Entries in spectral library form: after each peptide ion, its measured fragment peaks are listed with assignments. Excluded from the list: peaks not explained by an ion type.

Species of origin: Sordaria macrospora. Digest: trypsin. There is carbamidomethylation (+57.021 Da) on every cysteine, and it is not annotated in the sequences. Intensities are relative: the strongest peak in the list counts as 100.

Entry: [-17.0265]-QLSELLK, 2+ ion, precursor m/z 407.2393
[
60.045,"20.00" imm S
84.045,"11.18" a1
84.081,"14.27" imm K-NH3
86.097,"56.79" imm L/I
102.055,"14.50" imm E
129.103,"20.92" y1-H2O
130.086,"29.91" y1-NH3
147.113,"67.72" y1
189.087,"11.35" internal-SE-CO
197.129,"100.00" a2
199.072,"27.49" internal-SE-H2O
199.181,"5.33" internal-LL-CO
215.139,"2.52" internal-EL-CO
217.082,"34.81" internal-SE
225.123,"17.26" b2
227.176,"2.10" internal-LL
242.186,"6.79" y2-H2O
243.134,"2.45" internal-EL
260.196,"39.06" y2
284.160,"4.92" a3
294.143,"3.73" b3-H2O
295.181,"1.56" y5²⁺
312.155,"17.41" b3
330.166,"26.17" internal-LSE
373.281,"35.23" y3
423.187,"16.39" b4-H2O
441.200,"8.28" b4
443.251,"2.72" internal-LSEL
484.312,"10.21" y4-H2O
502.321,"14.84" y4
536.266,"1.53" b5-H2O
571.343,"3.15" y5-H2O
589.357,"50.49" y5
]
Probability: 99%

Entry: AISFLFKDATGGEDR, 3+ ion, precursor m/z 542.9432
[
120.081,"21.75" imm F
157.134,"100.00" a2
159.077,"1.42" internal-TG
175.119,"18.04" y1
185.129,"29.81" b2
187.071,"1.35" internal-DA
201.123,"2.13" internal-IS
207.113,"30.62" internal-SF-CO
233.165,"9.09" internal-FL-CO
235.107,"38.92" internal-SF
254.150,"5.36" b3-H2O
261.161,"4.86" internal-FL
272.160,"5.47" b3
276.171,"12.90" internal-FK
290.146,"15.66" y2
330.180,"3.74" internal-ISF-H2O
348.192,"22.90" internal-ISF
391.196,"2.18" internal-FKD
401.219,"2.54" b4-H2O
476.211,"6.63" y4
495.261,"1.44" internal-SFLF
533.231,"34.23" y5
539.750,"1.20" y10-NH3²⁺
548.256,"4.61" y10²⁺
604.799,"3.48" y11²⁺
634.279,"19.02" y6
687.302,"2.54" y7-H2O
705.317,"28.32" y7
721.850,"4.44" y13²⁺
802.326,"3.84" y8-H2O
820.341,"63.96" y8
930.421,"3.59" y9-H2O
948.440,"39.97" y9
1077.493,"1.33" y10-H2O
1078.496,"1.52" y10-H2O 13C
1095.510,"24.27" y10
1208.581,"4.41" y11
]
Probability: 99%

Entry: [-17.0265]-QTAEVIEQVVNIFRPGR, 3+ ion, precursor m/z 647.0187
[
175.119,"1.41" y1
185.163,"1.72" internal-VI-CO
195.077,"1.36" b2-H2O
201.087,"37.08" internal-AE
213.159,"1.56" internal-VI
228.136,"1.45" internal-QV
240.099,"1.40" internal-EQ-H2O
258.109,"4.98" internal-EQ
266.113,"10.44" b3-H2O
284.124,"7.50" b3
300.155,"2.68" internal-AEV
329.193,"10.39" y3
357.176,"1.44" internal-EQV
371.194,"2.13" internal-IEQ
385.172,"7.86" a4
413.166,"40.23" b4
430.246,"2.81" y7²⁺
479.783,"5.10" y8²⁺
484.240,"5.55" a5
494.225,"1.62" b5-H2O
512.233,"12.43" b5
529.316,"7.64" y9²⁺
584.830,"1.88" y10-NH3²⁺
593.347,"21.63" y10²⁺
615.336,"2.96" y5-NH3
632.355,"2.43" y5
657.869,"63.43" y11²⁺
714.409,"100.00" y12²⁺
828.460,"3.13" y14²⁺
842.452,"3.65" y7-NH3
859.495,"3.56" y7
941.517,"3.86" y8-NH3
958.549,"3.25" y8
1296.711,"8.69" y11-H2O
1526.878,"62.40" y13
]
Probability: 99%

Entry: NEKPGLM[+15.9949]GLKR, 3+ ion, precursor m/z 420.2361
[
87.055,"15.17" a1
102.055,"8.91" imm E
155.081,"11.29" internal-PG
175.119,"21.41" y1
216.098,"14.55" a2
226.082,"6.80" b2-H2O
237.163,"2.10" y4²⁺
244.093,"6.92" b2
268.166,"5.67" internal-PGL
278.682,"4.64" y5-CH4SO²⁺
303.214,"6.09" y2
310.680,"3.77" y5²⁺
339.209,"1.80" y9³⁺
355.161,"3.92" b3-NH3
363.735,"4.10" y7-CH4SO²⁺
395.734,"6.69" y7²⁺
398.903,"4.79" p-CH4SO³⁺
415.197,"2.29" internal-PGLM[+15.9949]
416.298,"1.84" y3
444.261,"100.00" y8²⁺
473.319,"31.13" y4
476.309,"14.56" y9-CH4SO²⁺
508.307,"21.44" y9²⁺
540.826,"2.49" y10-CH4SO²⁺
556.357,"16.71" y5-CH4SO
563.821,"4.51" y10-H2O²⁺
572.825,"4.75" y10²⁺
585.303,"2.01" internal-PGLM[+15.9949]GL
620.356,"11.02" y5
639.347,"3.73" b6
669.440,"3.07" y6-CH4SO
726.463,"13.65" y7-CH4SO
733.435,"2.95" y6
790.458,"14.82" y7
823.512,"85.35" y8-CH4SO
887.513,"16.39" y8
]
Probability: 99%

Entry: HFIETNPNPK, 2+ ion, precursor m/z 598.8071
[
84.044,"2.60" imm E-H2O
84.081,"20.52" imm K-NH3
86.097,"38.43" imm L/I
87.055,"2.65" imm N
101.108,"2.82" imm K
110.072,"100.00" imm H
120.081,"10.14" imm F
129.102,"29.81" y1-H2O
130.086,"2.52" y1-NH3
147.113,"13.15" y1
184.108,"4.85" internal-NP-CO
212.102,"9.17" internal-NP
226.155,"12.98" y2-H2O
244.165,"74.12" y2
257.139,"56.40" a2
285.134,"85.45" b2
380.207,"19.42" b3-H2O
398.218,"5.35" b3
438.235,"11.49" y4-NH3
455.263,"30.40" y4
742.347,"5.03" b6
799.389,"11.08" y7
912.477,"19.12" y8
]
Probability: 99%

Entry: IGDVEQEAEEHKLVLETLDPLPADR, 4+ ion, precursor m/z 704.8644
[
211.144,"5.54" internal-PL
213.086,"2.90" internal-DP
213.160,"1.28" internal-LV
215.103,"1.08" internal-DV
215.139,"2.13" internal-TL
229.118,"2.51" internal-VE
229.621,"10.68" y4²⁺
240.098,"1.42" internal-EQ-H2O
243.134,"2.38" internal-LE
258.109,"2.46" internal-EQ
272.123,"2.98" internal-GDV
284.123,"1.12" internal-PAD
286.139,"12.95" b3
326.169,"3.76" internal-LDP
330.166,"2.78" internal-TLD
357.214,"7.56" a4
361.181,"2.57" y3
385.206,"2.77" b4
401.166,"4.12" internal-GDVE
441.206,"6.81" y4-NH3
458.235,"97.80" y4
514.251,"2.45" b5
554.284,"1.22" y5-NH3
571.320,"6.40" y5
642.310,"1.13" b6
668.372,"100.00" y6
771.339,"1.31" b7
783.398,"18.23" y7
789.392,"4.92" b14²⁺
896.475,"1.39" y8
971.431,"1.32" b9
997.525,"1.32" y9
1009.018,"1.19" b18-NH3²⁺
1066.519,"3.31" b19-NH3²⁺
1237.516,"1.41" b11
1365.619,"2.19" b12
1577.759,"4.76" b14
1690.841,"3.90" b15
1902.925,"7.06" b17-H2O
1920.937,"5.06" b17
2149.069,"24.87" b19
]
Probability: 99%